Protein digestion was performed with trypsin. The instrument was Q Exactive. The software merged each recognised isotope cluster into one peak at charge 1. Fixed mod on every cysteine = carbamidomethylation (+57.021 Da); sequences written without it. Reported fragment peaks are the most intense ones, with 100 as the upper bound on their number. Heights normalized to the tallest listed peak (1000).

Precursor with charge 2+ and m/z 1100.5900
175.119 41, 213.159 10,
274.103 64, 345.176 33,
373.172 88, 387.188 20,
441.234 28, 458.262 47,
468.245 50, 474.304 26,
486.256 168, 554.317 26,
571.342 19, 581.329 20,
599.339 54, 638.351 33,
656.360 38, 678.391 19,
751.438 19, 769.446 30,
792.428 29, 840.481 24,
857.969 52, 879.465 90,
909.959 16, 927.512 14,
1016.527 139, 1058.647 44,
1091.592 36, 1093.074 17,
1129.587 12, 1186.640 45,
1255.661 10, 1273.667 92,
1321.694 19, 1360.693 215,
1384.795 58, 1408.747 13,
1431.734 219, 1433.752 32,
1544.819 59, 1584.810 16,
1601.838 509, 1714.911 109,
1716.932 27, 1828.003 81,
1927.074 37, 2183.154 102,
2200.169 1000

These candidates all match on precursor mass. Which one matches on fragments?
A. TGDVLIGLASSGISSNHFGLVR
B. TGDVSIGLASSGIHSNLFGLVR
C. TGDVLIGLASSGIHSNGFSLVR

Option: C; peptide: TGDVLIGLASSGIHSNGFSLVR. The b and y ions that match come to 20 for A, 5 for B and 25 for C.

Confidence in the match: 99%
Interpreted peaks: 175.119 y1; 213.159 int. VL; 274.103 b3; 345.176 a4; 373.172 b4; 458.262 a5; 468.245 b5-H2O; 474.304 y4; 486.256 b5; 571.342 a6; 581.329 b6-H2O; 599.339 b6; 638.351 b7-H2O; 656.360 b7; 678.391 y6; 751.438 b8-H2O; 769.446 b8; 792.428 y7; 840.481 b9; 857.969 y17++; 879.465 y8; 927.512 b10; 1016.527 y9; 1091.592 parent-H2O++; 1186.640 y11; 1255.661 y12-H2O; 1273.667 y12; 1360.693 y13; 1408.747 b15; 1431.734 y14; 1544.819 y15; 1584.810 y16-NH3; 1601.838 y16; 1714.911 y17; 1828.003 y18; 1927.074 y19; 2200.169 parent